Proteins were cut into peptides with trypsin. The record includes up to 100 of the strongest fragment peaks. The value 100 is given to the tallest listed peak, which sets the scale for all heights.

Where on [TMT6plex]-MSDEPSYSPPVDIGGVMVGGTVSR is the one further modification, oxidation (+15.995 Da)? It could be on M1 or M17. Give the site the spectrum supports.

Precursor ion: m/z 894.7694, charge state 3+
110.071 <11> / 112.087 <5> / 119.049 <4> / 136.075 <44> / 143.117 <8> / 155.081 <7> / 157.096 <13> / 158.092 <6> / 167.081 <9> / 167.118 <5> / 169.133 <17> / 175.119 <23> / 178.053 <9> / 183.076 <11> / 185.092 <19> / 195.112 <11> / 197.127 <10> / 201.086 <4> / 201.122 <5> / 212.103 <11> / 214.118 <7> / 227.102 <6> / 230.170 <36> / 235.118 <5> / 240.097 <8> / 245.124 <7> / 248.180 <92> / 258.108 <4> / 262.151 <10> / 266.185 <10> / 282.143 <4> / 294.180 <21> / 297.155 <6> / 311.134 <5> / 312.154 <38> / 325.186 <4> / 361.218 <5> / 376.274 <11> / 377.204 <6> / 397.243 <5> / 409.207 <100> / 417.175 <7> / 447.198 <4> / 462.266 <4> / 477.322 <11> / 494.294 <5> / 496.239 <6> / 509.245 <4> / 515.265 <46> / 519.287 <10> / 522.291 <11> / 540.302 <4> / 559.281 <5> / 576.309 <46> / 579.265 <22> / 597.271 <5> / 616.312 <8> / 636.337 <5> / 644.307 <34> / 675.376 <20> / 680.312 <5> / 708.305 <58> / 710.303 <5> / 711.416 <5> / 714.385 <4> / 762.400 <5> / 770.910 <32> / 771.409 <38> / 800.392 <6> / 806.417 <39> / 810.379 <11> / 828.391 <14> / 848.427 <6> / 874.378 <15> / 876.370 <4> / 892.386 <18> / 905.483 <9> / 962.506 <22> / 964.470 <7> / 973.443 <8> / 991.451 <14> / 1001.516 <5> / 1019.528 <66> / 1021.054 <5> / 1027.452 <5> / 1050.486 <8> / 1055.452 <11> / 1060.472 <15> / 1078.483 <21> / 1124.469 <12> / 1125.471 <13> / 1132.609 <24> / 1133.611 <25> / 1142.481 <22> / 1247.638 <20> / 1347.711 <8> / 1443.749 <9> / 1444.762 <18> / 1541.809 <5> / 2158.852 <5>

When tested against b4 at 708.305, y8 at 806.417 and y11 at 1019.528, the placement at M1 holds and the placement at M17 does not. The modification is placed on M1, which gives [TMT6plex]-M[Oxidation]SDEPSYSPPVDIGGVMVGGTVSR.

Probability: 99%
Peak annotations: 409.207 is PPVD internal; 1019.528 is y11; 708.305 is b4; 515.265 is b3-CH4SO; 576.309 is y6; 136.075 is immonium Y; 806.417 is y8; 771.409 is y16++ iso1; 312.154 is PVD internal; 230.170 is tag ion; 644.307 is b4-CH4SO; 770.910 is y16++; 1133.611 is y12 iso1; 1132.609 is y12; 175.119 is y1; 1142.481 is b8; 962.506 is y10; 579.265 is b3; 294.180 is PPV internal; 1078.483 is b8-CH4SO; 1247.638 is y13; 675.376 is y7; 892.386 is b6; 874.378 is b6-H2O; 828.391 is b6-CH4SO; 991.451 is b7-CH4SO; 1125.471 is b8-H2O iso1; 1124.469 is b8-H2O; 1055.452 is b7; 522.291 is PPVDI internal; 262.151 is y2; 519.287 is y5; 1443.749 is y15; 905.483 is y9; 245.124 is y2-NH3; 214.118 is GGV internal; 158.092 is y1-NH3; 377.204 is b1; 559.281 is y6-NH3; 112.087 is immonium R-NH3; 1027.452 is a7; 361.218 is y3; 680.312 is a4; 1001.516 is y11-H2O; 762.400 is y16-NH3++; 282.143 is SPP internal; 462.266 is y4